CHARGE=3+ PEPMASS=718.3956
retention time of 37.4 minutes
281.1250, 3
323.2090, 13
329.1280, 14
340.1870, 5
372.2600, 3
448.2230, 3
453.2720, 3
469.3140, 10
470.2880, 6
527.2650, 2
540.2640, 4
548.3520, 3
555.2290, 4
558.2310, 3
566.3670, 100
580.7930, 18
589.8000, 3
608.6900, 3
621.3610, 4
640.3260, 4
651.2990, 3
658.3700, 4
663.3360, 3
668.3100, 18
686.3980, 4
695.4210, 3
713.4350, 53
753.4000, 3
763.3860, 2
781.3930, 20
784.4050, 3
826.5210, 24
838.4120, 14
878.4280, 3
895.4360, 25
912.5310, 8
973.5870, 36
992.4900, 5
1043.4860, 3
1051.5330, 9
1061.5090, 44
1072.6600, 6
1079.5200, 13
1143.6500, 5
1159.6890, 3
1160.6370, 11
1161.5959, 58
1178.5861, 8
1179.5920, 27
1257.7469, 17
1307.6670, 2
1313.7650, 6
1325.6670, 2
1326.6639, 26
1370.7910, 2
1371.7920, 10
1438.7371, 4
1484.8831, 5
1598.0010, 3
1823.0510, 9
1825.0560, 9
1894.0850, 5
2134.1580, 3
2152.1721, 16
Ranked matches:
1. VEDAKIAILTC[Carbamidomethyl]PFEPPKPK (prob. 60%)
2. something else (prob. 40%)
Peak labels:
566.3670	y5
469.3140	y4
695.4210	y6
372.2600	y3

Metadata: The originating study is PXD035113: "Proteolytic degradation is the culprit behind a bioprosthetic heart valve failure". The sample was taken from Homo sapiens. The sample was digested using trypsin. For these measurements the instrument was maXis.